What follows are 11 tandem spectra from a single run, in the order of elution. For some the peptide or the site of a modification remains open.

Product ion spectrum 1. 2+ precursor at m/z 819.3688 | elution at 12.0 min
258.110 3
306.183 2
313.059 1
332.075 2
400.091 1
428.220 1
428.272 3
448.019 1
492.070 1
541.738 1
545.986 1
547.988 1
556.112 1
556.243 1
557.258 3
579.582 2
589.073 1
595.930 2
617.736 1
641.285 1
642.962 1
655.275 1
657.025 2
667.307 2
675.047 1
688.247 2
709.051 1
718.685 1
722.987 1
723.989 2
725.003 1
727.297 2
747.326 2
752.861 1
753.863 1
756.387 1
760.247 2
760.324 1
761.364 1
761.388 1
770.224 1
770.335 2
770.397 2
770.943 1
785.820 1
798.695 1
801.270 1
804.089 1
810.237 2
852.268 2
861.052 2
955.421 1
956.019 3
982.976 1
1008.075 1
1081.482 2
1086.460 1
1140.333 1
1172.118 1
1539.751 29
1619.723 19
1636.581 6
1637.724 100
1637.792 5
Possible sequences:
1. EVQAEQPSSSS(+79.97)PRR - low
2. EVQAEQPSSS(+79.97)SPRR - very low
3. EVQAEQPSS(+79.97)SSPRR - very low
4. EVQAEQPS(+79.97)SSSPRR - very low
The doubt is over which residue is modified.
Source protein: RNA-binding motif protein, X-linked 2 (RBMX2, Q9Y388); Species: Homo sapiens
Marked peaks, taking the likeliest candidate:
258.110 3 ?
306.183 2 ?
313.059 1 ?
332.075 2 ?
400.091 1 ?
428.220 1 ?
428.272 3 y3+
448.019 1 ?
492.070 1 ?
541.738 1 ?
545.986 1 ?
547.988 1 ?
556.112 1 ?
556.243 1 ?
557.258 3 b5+
579.582 2 ?
589.073 1 ?
595.930 2 ?
617.736 1 ?
641.285 1 y11++
642.962 1 ?
655.275 1 ?
657.025 2 ?
667.307 2 b6-H2O+
675.047 1 ?
688.247 2 ?
709.051 1 ?
718.685 1 ?
722.987 1 ?
723.989 2 ?
725.003 1 ?
727.297 2 ?
747.326 2 ?
752.861 1 ?
753.863 1 ?
756.387 1 ?
760.247 2 ?
760.324 1 ?
761.364 1 ?
761.388 1 ?
770.224 1 ?
770.335 2 ?
770.397 2 ?
770.943 1 ?
785.820 1 ?
798.695 1 ?
801.270 1 ?
804.089 1 ?
810.237 2 ?
852.268 2 ?
861.052 2 ?
955.421 1 ?
956.019 3 ?
982.976 1 ?
1008.075 1 ?
1081.482 2 y9+
1086.460 1 ?
1140.333 1 ?
1172.118 1 ?
1539.751 29 ?
1619.723 19 ?
1636.581 6 ?
1637.724 100 precursor+
1637.792 5 ?

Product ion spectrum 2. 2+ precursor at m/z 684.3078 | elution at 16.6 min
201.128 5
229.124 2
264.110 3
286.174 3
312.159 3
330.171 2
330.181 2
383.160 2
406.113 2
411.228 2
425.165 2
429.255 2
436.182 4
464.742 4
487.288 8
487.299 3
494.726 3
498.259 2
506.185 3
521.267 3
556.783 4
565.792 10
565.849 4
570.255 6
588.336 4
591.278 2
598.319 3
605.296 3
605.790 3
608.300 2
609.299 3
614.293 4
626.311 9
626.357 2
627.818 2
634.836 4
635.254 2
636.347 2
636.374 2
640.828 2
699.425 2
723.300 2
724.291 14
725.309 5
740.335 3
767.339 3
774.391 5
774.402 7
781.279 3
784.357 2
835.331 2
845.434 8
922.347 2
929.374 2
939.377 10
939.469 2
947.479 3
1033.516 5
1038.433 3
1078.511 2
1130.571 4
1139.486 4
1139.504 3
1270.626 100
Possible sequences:
1. VETVSQPSES(+79.97)PK - medium
2. VETVSQPS(+79.97)ESPK - very low
The doubt is over which residue is modified.
Source protein: Protein SCAF11 (SCAF11, Q99590); Species: Homo sapiens
Marked peaks, taking the likeliest candidate:
201.128 5 ?
229.124 2 ?
264.110 3 ?
286.174 3 ?
312.159 3 b3-H2O+
330.171 2 b3+
330.181 2 ?
383.160 2 ?
406.113 2 ?
411.228 2 b4-H2O+
425.165 2 ?
429.255 2 ?
436.182 4 ?
464.742 4 ?
487.288 8 ?
487.299 3 ?
494.726 3 ?
498.259 2 b5-H2O+
506.185 3 ?
521.267 3 y10-H3PO4++
556.783 4 ?
565.792 10 ?
565.849 4 ?
570.255 6 y10++
588.336 4 ?
591.278 2 ?
598.319 3 ?
605.296 3 ?
605.790 3 ?
608.300 2 ?
609.299 3 ?
614.293 4 ?
626.311 9 b6-H2O+
626.357 2 ?
627.818 2 ?
634.836 4 ?
635.254 2 ?
636.347 2 ?
636.374 2 ?
640.828 2 ?
699.425 2 ?
723.300 2 ?
724.291 14 y6+
725.309 5 ?
740.335 3 ?
767.339 3 ?
774.391 5 ?
774.402 7 ?
781.279 3 ?
784.357 2 ?
835.331 2 y7-NH3+
845.434 8 ?
922.347 2 y8-NH3+
929.374 2 ?
939.377 10 y8+
939.469 2 ?
947.479 3 ?
1033.516 5 ?
1038.433 3 y9+
1078.511 2 ?
1130.571 4 ?
1139.486 4 ?
1139.504 3 y10+
1270.626 100 ?

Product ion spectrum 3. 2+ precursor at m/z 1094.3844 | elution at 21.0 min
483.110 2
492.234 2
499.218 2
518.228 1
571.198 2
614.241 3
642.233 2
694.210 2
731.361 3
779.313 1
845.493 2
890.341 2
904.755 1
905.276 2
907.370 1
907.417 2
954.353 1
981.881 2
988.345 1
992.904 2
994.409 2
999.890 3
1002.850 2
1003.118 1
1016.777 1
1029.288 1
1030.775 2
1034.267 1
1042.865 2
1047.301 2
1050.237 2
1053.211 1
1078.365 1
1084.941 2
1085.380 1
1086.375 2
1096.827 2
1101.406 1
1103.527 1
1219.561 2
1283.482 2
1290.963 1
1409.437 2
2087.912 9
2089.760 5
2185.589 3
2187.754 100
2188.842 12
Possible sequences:
1. SQSDVDFQSC(+57.02)ESC(+57.02)SNS(+79.97)DR - very low
2. SQSDVDFQSC(+57.02)ESC(+57.02)S(+79.97)NSDR - very low
3. SQSDVDFQSC(+57.02)ES(+79.97)C(+57.02)SNSDR - very low
The doubt is over which residue is modified.
Source protein: Ubiquitin carboxyl-terminal hydrolase 33 (USP33, Q8TEY7); Species: Homo sapiens
Marked peaks, taking the likeliest candidate:
483.110 2 ?
492.234 2 ?
499.218 2 b5-H2O+
518.228 1 ?
571.198 2 ?
614.241 3 b6-H2O+
642.233 2 ?
694.210 2 ?
731.361 3 ?
779.313 1 b7+
845.493 2 ?
890.341 2 b8-NH3+
904.755 1 ?
905.276 2 y7+
907.370 1 b8+
907.417 2 ?
954.353 1 ?
981.881 2 ?
988.345 1 ?
992.904 2 ?
994.409 2 b9+
999.890 3 ?
1002.850 2 ?
1003.118 1 ?
1016.777 1 ?
1029.288 1 ?
1030.775 2 ?
1034.267 1 ?
1042.865 2 ?
1047.301 2 ?
1050.237 2 ?
1053.211 1 ?
1078.365 1 ?
1084.941 2 ?
1085.380 1 precursor-H2O++
1086.375 2 ?
1096.827 2 ?
1101.406 1 ?
1103.527 1 ?
1219.561 2 ?
1283.482 2 b11+
1290.963 1 ?
1409.437 2 y11+
2087.912 9 ?
2089.760 5 ?
2185.589 3 ?
2187.754 100 precursor+
2188.842 12 ?

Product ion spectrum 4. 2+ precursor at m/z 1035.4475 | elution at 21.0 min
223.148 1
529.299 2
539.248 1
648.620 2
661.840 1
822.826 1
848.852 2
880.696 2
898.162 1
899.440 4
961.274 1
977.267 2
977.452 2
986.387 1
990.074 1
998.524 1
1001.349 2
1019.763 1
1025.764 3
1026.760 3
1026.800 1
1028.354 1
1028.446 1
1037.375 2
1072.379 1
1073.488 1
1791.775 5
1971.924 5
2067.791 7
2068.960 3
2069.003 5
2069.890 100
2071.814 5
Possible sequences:
1. RSS(+79.97)QPS(+79.97)PTAVPASDSPPTK - very low
2. RS(+79.97)SQPS(+79.97)PTAVPASDSPPTK - very low
3. RSSQPS(+79.97)PT(+79.97)AVPASDSPPTK - very low
4. RS(+79.97)S(+79.97)QPSPTAVPASDSPPTK - very low
The doubt is over which residue is modified.
Marked peaks, taking the likeliest candidate:
223.148 1 ?
529.299 2 y5+
539.248 1 ?
648.620 2 ?
661.840 1 ?
822.826 1 ?
848.852 2 ?
880.696 2 ?
898.162 1 ?
899.440 4 y9+
961.274 1 ?
977.267 2 ?
977.452 2 ?
986.387 1 ?
990.074 1 ?
998.524 1 y10+
1001.349 2 b8+
1019.763 1 ?
1025.764 3 ?
1026.760 3 ?
1026.800 1 ?
1028.354 1 ?
1028.446 1 ?
1037.375 2 ?
1072.379 1 b9+
1073.488 1 b10-H3PO4+
1791.775 5 ?
1971.924 5 ?
2067.791 7 ?
2068.960 3 ?
2069.003 5 ?
2069.890 100 precursor+
2071.814 5 ?

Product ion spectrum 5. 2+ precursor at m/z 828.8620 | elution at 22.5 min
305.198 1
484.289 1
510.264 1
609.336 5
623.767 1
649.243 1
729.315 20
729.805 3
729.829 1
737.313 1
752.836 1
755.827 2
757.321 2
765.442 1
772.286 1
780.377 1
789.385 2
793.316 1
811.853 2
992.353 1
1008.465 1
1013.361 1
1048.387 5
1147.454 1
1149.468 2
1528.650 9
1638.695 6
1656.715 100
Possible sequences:
1. GAAPNVVY(+79.97)TY(+79.97)TGKR - medium
2. GAAPNVVY(+79.97)TYT(+79.97)GKR - very low
3. GAAPNVVY(+79.97)T(+79.97)YTGKR - very low
The doubt is over which residue is modified.
Source protein: Cleavage and polyadenylation specificity factor subunit 6 (CPSF6, Q16630); Species: Homo sapiens
Marked peaks, taking the likeliest candidate:
305.198 1 ?
484.289 1 ?
510.264 1 b6+
609.336 5 b7+
623.767 1 y9++
649.243 1 ?
729.315 20 y11++
729.805 3 ?
729.829 1 ?
737.313 1 ?
752.836 1 ?
755.827 2 y12-H2O++
757.321 2 ?
765.442 1 ?
772.286 1 ?
780.377 1 ?
789.385 2 ?
793.316 1 ?
811.853 2 ?
992.353 1 ?
1008.465 1 ?
1013.361 1 ?
1048.387 5 y7+
1147.454 1 y8+
1149.468 2 ?
1528.650 9 y12+
1638.695 6 ?
1656.715 100 precursor+

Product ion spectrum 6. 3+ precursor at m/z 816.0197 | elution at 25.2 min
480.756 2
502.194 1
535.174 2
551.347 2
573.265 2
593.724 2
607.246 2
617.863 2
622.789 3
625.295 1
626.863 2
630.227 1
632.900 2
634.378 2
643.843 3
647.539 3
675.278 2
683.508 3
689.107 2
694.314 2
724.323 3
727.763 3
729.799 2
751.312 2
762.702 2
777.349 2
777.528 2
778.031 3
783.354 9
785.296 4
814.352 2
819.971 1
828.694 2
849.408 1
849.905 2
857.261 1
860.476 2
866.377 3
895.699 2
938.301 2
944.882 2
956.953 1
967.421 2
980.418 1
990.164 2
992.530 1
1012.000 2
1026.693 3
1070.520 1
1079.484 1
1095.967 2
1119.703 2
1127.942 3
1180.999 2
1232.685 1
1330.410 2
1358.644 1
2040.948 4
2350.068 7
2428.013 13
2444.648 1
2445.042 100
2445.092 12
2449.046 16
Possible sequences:
1. M(+15.99)EEES(+79.97)QSQGRDLTLEENQVK - very low
2. M(+15.99)EEESQSQGRDLT(+79.97)LEENQVK - very low
3. M(+15.99)EEESQS(+79.97)QGRDLTLEENQVK - very low
The doubt is over which residue is modified.
Marked peaks, taking the likeliest candidate:
480.756 2 y8++
502.194 1 ?
535.174 2 b4+
551.347 2 ?
573.265 2 ?
593.724 2 ?
607.246 2 ?
617.863 2 ?
622.789 3 ?
625.295 1 ?
626.863 2 ?
630.227 1 ?
632.900 2 ?
634.378 2 ?
643.843 3 ?
647.539 3 ?
675.278 2 ?
683.508 3 ?
689.107 2 ?
694.314 2 ?
724.323 3 ?
727.763 3 ?
729.799 2 ?
751.312 2 ?
762.702 2 ?
777.349 2 ?
777.528 2 ?
778.031 3 ?
783.354 9 precursor-H3PO4+++
785.296 4 b13-H2O++
814.352 2 ?
819.971 1 ?
828.694 2 ?
849.408 1 ?
849.905 2 ?
857.261 1 ?
860.476 2 ?
866.377 3 b15-H3PO4++
895.699 2 ?
938.301 2 ?
944.882 2 ?
956.953 1 ?
967.421 2 ?
980.418 1 ?
990.164 2 ?
992.530 1 ?
1012.000 2 ?
1026.693 3 ?
1070.520 1 ?
1079.484 1 ?
1095.967 2 ?
1119.703 2 ?
1127.942 3 ?
1180.999 2 ?
1232.685 1 ?
1330.410 2 ?
1358.644 1 ?
2040.948 4 y17+
2350.068 7 ?
2428.013 13 ?
2444.648 1 ?
2445.042 100 ?
2445.092 12 ?
2449.046 16 ?

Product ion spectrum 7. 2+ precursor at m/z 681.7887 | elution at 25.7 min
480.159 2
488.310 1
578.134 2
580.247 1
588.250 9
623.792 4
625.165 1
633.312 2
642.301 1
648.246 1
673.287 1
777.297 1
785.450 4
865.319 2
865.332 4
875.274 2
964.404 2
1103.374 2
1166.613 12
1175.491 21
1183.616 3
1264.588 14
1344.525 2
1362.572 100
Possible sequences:
1. RS(+79.97)SS(+79.97)PAELDLK - low
2. RSS(+79.97)S(+79.97)PAELDLK - very low
3. RS(+79.97)S(+79.97)SPAELDLK - very low
The doubt is over which residue is modified.
Source protein: Ral GTPase-activating protein subunit alpha-2 (RALGAPA2, Q2PPJ7); Species: Homo sapiens
Marked peaks, taking the likeliest candidate:
480.159 2 b4-H3PO4+
488.310 1 y4+
578.134 2 b4+
580.247 1 ?
588.250 9 ?
623.792 4 ?
625.165 1 ?
633.312 2 ?
642.301 1 ?
648.246 1 b6-H3PO4+
673.287 1 precursor-NH3++
777.297 1 b7-H3PO4+
785.450 4 y7+
865.319 2 ?
865.332 4 ?
875.274 2 b7+
964.404 2 ?
1103.374 2 b9+
1166.613 12 ?
1175.491 21 ?
1183.616 3 ?
1264.588 14 ?
1344.525 2 ?
1362.572 100 precursor+

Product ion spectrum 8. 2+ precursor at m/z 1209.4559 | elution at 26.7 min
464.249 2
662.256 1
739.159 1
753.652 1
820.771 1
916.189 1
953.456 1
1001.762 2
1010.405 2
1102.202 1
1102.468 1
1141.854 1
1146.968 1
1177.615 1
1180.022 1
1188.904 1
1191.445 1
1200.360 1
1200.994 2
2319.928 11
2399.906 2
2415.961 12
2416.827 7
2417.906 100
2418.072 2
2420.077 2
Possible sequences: none found

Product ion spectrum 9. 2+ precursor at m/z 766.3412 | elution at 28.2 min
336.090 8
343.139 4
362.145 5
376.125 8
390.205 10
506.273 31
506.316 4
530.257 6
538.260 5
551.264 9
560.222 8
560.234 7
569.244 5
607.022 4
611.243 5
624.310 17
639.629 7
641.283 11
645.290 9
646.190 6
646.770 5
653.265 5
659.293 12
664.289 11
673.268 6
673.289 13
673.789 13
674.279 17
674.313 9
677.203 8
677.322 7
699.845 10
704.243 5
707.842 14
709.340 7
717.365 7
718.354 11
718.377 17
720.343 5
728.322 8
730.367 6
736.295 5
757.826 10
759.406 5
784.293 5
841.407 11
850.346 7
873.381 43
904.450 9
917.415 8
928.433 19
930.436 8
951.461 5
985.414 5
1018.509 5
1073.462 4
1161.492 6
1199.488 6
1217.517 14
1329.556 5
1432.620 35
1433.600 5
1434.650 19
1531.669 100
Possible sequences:
1. VSQGSAESLS(+79.97)PSFR - high
Elemental formula: C61H99N18O26P; Calculated monoisotopic mass: 1530.6716 Da; Source protein: Inactive tyrosine-protein kinase PRAG1 (PRAG1, Q86YV5); Species: Homo sapiens; Residues whose order the peaks leave open: G4-S5, S8-L9, P11-R14
Marked peaks:
336.090 8 ?
343.139 4 ?
362.145 5 ?
376.125 8 ?
390.205 10 ?
506.273 31 y4+
506.316 4 ?
530.257 6 b6+
538.260 5 ?
551.264 9 ?
560.222 8 ?
560.234 7 ?
569.244 5 ?
607.022 4 ?
611.243 5 ?
624.310 17 y12-H3PO4++
639.629 7 ?
641.283 11 b7-H2O+
645.290 9 ?
646.190 6 ?
646.770 5 ?
653.265 5 ?
659.293 12 b7+
664.289 11 y12-H2O++
673.268 6 y5+
673.289 13 y12++
673.789 13 y12++ 13C
674.279 17 ?
674.313 9 ?
677.203 8 ?
677.322 7 ?
699.845 10 ?
704.243 5 ?
707.842 14 ?
709.340 7 ?
717.365 7 precursor-H3PO4++
718.354 11 ?
718.377 17 ?
720.343 5 ?
728.322 8 b8-H2O+
730.367 6 ?
736.295 5 ?
757.826 10 precursor-NH3++
759.406 5 ?
784.293 5 ?
841.407 11 b9-H2O+
850.346 7 ?
873.381 43 y7+
904.450 9 y8-H3PO4+
917.415 8 ?
928.433 19 b10-H3PO4+
930.436 8 ?
951.461 5 ?
985.414 5 y8-NH3+
1018.509 5 ?
1073.462 4 y9+
1161.492 6 ?
1199.488 6 y11-H2O+
1217.517 14 y11+
1329.556 5 ?
1432.620 35 y13+
1433.600 5 ?
1434.650 19 ?
1531.669 100 precursor+

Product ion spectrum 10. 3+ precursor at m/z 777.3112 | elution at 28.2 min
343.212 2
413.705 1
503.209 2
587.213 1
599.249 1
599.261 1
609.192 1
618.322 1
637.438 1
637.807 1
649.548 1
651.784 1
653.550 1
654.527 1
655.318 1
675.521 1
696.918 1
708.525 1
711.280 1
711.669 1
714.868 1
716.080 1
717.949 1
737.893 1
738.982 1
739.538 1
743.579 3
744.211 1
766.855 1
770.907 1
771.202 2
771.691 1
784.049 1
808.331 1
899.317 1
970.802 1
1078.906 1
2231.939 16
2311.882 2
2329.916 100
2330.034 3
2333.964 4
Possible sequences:
1. T(+79.97)PEQYYQTFSPSSSHS(+79.97)PAR - very low
2. TPEQYYQTFS(+79.97)PSSSHS(+79.97)PAR - very low
3. TPEQY(+79.97)YQTFSPSSSHS(+79.97)PAR - very low
The doubt is over which residue is modified.
Marked peaks, taking the likeliest candidate:
343.212 2 y3+
413.705 1 ?
503.209 2 y9++
587.213 1 ?
599.249 1 ?
599.261 1 ?
609.192 1 ?
618.322 1 ?
637.438 1 ?
637.807 1 ?
649.548 1 ?
651.784 1 ?
653.550 1 ?
654.527 1 ?
655.318 1 ?
675.521 1 ?
696.918 1 ?
708.525 1 ?
711.280 1 ?
711.669 1 ?
714.868 1 ?
716.080 1 ?
717.949 1 ?
737.893 1 ?
738.982 1 ?
739.538 1 ?
743.579 3 ?
744.211 1 ?
766.855 1 ?
770.907 1 ?
771.202 2 ?
771.691 1 ?
784.049 1 ?
808.331 1 ?
899.317 1 ?
970.802 1 ?
1078.906 1 ?
2231.939 16 ?
2311.882 2 ?
2329.916 100 precursor+
2330.034 3 ?
2333.964 4 ?

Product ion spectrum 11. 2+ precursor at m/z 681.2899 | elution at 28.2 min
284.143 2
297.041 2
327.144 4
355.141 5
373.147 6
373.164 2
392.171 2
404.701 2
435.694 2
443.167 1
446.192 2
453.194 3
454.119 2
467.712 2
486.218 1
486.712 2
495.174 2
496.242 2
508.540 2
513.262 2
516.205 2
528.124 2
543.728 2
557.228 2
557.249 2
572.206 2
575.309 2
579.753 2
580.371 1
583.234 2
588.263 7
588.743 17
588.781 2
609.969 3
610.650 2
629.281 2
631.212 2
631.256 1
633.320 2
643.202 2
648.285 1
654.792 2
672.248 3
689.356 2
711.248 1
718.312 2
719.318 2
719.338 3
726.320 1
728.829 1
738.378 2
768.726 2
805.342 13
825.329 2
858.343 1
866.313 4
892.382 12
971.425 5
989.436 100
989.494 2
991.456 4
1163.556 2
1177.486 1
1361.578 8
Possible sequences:
1. EGWPSSAY(+79.97)GVTK - fairly high
Elemental formula: C58H85N14O22P; Calculated monoisotopic mass: 1360.5700 Da; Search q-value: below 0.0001; Source protein: Carbonyl reductase [NADPH] 1 (CBR1, P16152); Species: Homo sapiens; Residues whose order the peaks leave open: E1-G2, A7-K12
Marked peaks:
284.143 2 ?
297.041 2 ?
327.144 4 ?
355.141 5 b3-H2O+
373.147 6 b3+
373.164 2 ?
392.171 2 ?
404.701 2 ?
435.694 2 ?
443.167 1 ?
446.192 2 ?
453.194 3 ?
454.119 2 ?
467.712 2 ?
486.218 1 y9-H2O++
486.712 2 y9-NH3++
495.174 2 ?
496.242 2 ?
508.540 2 ?
513.262 2 ?
516.205 2 ?
528.124 2 ?
543.728 2 ?
557.228 2 b5+
557.249 2 ?
572.206 2 ?
575.309 2 ?
579.753 2 y10-NH3++
580.371 1 ?
583.234 2 ?
588.263 7 y10++
588.743 17 ?
588.781 2 ?
609.969 3 ?
610.650 2 ?
629.281 2 y5-H2O+
631.212 2 ?
631.256 1 ?
633.320 2 ?
643.202 2 ?
648.285 1 ?
654.792 2 ?
672.248 3 ?
689.356 2 ?
711.248 1 ?
718.312 2 y6+
719.318 2 ?
719.338 3 ?
726.320 1 ?
728.829 1 ?
738.378 2 ?
768.726 2 ?
805.342 13 y7+
825.329 2 ?
858.343 1 ?
866.313 4 ?
892.382 12 y8+
971.425 5 y9-H2O+
989.436 100 y9+
989.494 2 ?
991.456 4 ?
1163.556 2 ?
1177.486 1 ?
1361.578 8 ?

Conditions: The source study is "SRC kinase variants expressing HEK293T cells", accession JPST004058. The biological source of the sample is Homo sapiens. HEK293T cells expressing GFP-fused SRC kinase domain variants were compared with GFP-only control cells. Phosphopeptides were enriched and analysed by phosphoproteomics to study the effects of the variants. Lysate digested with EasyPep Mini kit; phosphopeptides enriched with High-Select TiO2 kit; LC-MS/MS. Experimental condition: strain: HEK293T; material: cell lysate; extract: TiO2 phosphopeptide enrichment. Enzyme used for proteolysis: trypsin.